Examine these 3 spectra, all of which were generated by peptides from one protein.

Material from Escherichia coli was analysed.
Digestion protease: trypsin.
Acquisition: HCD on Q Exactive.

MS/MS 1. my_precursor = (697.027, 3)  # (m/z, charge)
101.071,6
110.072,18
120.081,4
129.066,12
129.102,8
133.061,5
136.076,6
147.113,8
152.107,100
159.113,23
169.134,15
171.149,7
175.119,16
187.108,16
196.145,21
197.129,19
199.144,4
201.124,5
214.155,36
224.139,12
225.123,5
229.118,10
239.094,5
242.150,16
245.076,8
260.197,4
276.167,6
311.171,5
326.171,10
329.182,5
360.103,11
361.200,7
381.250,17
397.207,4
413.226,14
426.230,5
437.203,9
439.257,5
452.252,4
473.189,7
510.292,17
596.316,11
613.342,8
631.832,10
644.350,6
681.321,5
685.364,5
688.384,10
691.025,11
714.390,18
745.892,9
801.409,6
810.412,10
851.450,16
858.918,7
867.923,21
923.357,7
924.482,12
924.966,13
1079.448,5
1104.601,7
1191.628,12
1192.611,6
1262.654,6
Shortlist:
  QIIDEDLASGK[Crotonyl]HTTVHTR	99%
Matched peaks: 101.071 [a1] | 110.072 [Imm-H] | 175.119 [y1] | 201.124 [int. TV] | 214.155 [a2] | 224.139 [b2-H2O] | 225.123 [b2-NH3] | 229.118 [int. ID] | 242.150 [b2] | 245.076 [int. DE] | 276.167 [y2] | 329.182 [int. LASG] | 360.103 [int. DED] | 413.226 [y3] | 426.230 [y7 2+] | 452.252 [b4-H2O] | 473.189 [int. IDED] | 596.316 [y10 2+] | 613.342 [y5] | 631.832 [y11 2+] | 688.384 [y12 2+] | 691.025 [precursor-H2O 3+] | 714.390 [y6] | 745.892 [y13 2+] | 801.409 [y14-H2O 2+] | 810.412 [y14 2+] | 851.450 [y7] | 858.918 [y15-H2O 2+] | 867.923 [y15 2+] | 1104.601 [y9] | 1191.628 [y10] | 1262.654 [y11]

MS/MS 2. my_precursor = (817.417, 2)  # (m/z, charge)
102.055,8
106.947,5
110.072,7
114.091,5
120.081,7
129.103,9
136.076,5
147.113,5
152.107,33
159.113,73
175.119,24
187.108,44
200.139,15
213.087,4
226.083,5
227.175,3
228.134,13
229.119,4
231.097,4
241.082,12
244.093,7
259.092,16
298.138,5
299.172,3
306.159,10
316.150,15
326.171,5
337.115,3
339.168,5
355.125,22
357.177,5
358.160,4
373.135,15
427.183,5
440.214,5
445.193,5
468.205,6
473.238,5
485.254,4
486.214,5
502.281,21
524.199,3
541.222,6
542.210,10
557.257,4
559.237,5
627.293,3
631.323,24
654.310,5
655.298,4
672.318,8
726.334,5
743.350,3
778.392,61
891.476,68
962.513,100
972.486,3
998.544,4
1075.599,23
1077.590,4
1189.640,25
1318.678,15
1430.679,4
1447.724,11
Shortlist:
  SVEENLALFEK[Crotonyl]MR	99%
Matched peaks: 102.055 [Imm-E] | 120.081 [Imm-F] | 159.113 [a2] | 175.119 [y1] | 187.108 [b2] | 200.139 [int. NL-CO] | 226.083 [int. EN-H2O] | 228.134 [int. NL] | 229.119 [int. VE] | 231.097 [int. EE-CO] | 241.082 [int. EE-H2O] | 244.093 [int. EN] | 259.092 [int. EE] | 298.138 [b3-H2O] | 299.172 [int. NLA] | 306.159 [y2] | 316.150 [b3] | 326.171 [int. EK[Crotonyl]] | 339.168 [int. ENL-H2O] | 355.125 [int. EEN-H2O] | 357.177 [int. ENL] | 358.160 [int. VEE] | 373.135 [int. EEN] | 427.183 [b4-H2O] | 445.193 [b4] | 473.238 [int. FEK[Crotonyl]] | 485.254 [y3-NH3] | 502.281 [y3] | 541.222 [b5-H2O] | 542.210 [b5-NH3] | 559.237 [b5] | 631.323 [y4] | 654.310 [b6-H2O] | 655.298 [b6-NH3] | 672.318 [b6] | 726.334 [b7-NH3] | 743.350 [b7] | 778.392 [y5] | 891.476 [y6] | 962.513 [y7] | 1075.599 [y8] | 1189.640 [y9] | 1318.678 [y10] | 1447.724 [y11]

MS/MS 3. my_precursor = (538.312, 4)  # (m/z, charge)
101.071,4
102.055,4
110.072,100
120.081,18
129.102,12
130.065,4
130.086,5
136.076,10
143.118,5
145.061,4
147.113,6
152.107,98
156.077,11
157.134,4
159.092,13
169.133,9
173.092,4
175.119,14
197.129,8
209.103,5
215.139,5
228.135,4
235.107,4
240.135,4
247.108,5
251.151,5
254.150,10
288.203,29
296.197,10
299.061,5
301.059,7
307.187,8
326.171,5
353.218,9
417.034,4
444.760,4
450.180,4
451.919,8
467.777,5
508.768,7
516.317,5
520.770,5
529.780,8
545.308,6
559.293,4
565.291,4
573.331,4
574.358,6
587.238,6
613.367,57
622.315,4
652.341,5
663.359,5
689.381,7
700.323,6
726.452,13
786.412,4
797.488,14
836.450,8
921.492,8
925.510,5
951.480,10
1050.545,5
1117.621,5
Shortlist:
  VK[Crotonyl]GVIHWVSAAHALPVEIR	99%
Matched peaks: 102.055 [Imm-E] | 110.072 [Imm-H] | 159.092 [Imm-W] | 169.133 [int. PV-CO] | 175.119 [y1] | 197.129 [int. PV] | 209.103 [int. AH] | 251.151 [int. IH] | 254.150 [int. K[Crotonyl]G] | 288.203 [y2] | 296.197 [b2] | 307.187 [y5 2+] | 326.171 [int. PVE] | 353.218 [b3] | 444.760 [b7 2+] | 451.919 [b12 3+] | 467.777 [y8 2+] | 516.317 [y4] | 573.331 [b10 2+] | 613.367 [y5] | 726.452 [y6] | 797.488 [y7]

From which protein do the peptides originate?
Glutamine--tRNA ligase (glnS, Q8X9H8).

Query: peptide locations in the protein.
QIIDEDLASGKHTTVHTR (14-31), SVEENLALFEKMR (150-162), VKGVIHWVSAAHALPVEIR (453-471).

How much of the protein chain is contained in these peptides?
The sequence coverage is 50 of 554 residues, equal to 9%.